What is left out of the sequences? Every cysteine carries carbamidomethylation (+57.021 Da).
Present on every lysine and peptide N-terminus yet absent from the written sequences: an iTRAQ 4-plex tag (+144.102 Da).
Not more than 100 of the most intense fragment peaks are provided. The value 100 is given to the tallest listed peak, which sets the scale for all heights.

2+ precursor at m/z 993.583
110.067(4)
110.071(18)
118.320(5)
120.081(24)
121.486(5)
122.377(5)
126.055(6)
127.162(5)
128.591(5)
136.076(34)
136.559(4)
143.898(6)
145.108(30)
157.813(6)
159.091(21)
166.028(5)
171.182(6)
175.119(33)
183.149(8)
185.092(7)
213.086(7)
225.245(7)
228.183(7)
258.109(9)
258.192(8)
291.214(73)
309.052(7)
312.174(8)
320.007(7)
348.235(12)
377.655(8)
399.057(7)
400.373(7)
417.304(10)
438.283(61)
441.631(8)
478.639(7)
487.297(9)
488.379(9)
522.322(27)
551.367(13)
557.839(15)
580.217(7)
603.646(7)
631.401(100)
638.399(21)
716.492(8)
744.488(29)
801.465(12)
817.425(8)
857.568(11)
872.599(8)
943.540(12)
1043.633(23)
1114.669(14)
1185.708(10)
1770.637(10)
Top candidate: KVDIIADAAYSIFK
Certainty: very strong
Mods: only the fixed ones
Matched intensity: 65%
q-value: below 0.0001
Residues whose order the peaks leave open: V2-D3, A6-D7
Ion assignments: 120.081 [imm F], 136.076 [imm Y], 145.108 [whole tag], 258.109 [ADA internal], 291.214 [y1+], 417.304 [b1+], 438.283 [y2+], 488.379 [a2+], 522.322 [b7++], 551.367 [y3+], 557.839 [b8++], 631.401 [b3+], 638.399 [y4+], 716.492 [a4+], 744.488 [b4+], 801.465 [y5+], 857.568 [b5+], 943.540 [y7+], 1043.633 [b7+], 1114.669 [b8+], 1185.708 [b9+]

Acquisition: Organism: Mus musculus. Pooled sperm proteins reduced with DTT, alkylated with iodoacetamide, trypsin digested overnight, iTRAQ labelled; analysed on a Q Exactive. Recorded for this sample: material: sperm; itraq mix: Cmtm4 knockout and wild type. The digestion used trypsin. Measurements were performed with Q Exactive as the instrument.